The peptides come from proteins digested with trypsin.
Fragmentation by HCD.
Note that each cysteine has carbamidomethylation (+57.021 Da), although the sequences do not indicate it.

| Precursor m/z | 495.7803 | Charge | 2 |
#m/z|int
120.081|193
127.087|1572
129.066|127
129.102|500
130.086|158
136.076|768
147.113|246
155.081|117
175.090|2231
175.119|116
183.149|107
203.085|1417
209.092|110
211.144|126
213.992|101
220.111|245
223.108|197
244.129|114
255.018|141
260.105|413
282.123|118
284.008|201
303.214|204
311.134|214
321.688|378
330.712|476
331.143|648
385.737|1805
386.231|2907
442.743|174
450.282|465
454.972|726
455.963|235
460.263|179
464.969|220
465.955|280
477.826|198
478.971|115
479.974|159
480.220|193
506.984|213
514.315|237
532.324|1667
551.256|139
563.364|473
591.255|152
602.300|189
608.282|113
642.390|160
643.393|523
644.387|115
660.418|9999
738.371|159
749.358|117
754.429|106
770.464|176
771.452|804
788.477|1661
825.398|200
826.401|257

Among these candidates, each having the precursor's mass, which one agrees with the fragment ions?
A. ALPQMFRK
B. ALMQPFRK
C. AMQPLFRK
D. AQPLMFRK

Best fit: C

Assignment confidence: 0.99
Explained peaks: 147.113 is y1+ +K | 303.214 is y2+ +R | 450.282 is y3+ +F | 563.364 is y4+ +L | 660.418 is y5+ +P | 330.712 is y5++ | 788.477 is y6+ +Q | 460.263 is y7++ +M | 203.085 is b2+ +AM | 331.143 is b3+ +Q | 129.102 is y1-H2O+ | 130.086 is y1-NH3+ | 643.393 is y5-NH3+ | 771.452 is y6-NH3+ | 386.231 is y6-NH3++ | 175.090 is a2+ | 183.149 is internal PL-CO | 211.144 is internal PL | 260.105 is internal MQ | 514.315 is internal PLFR | 120.081 is imm. F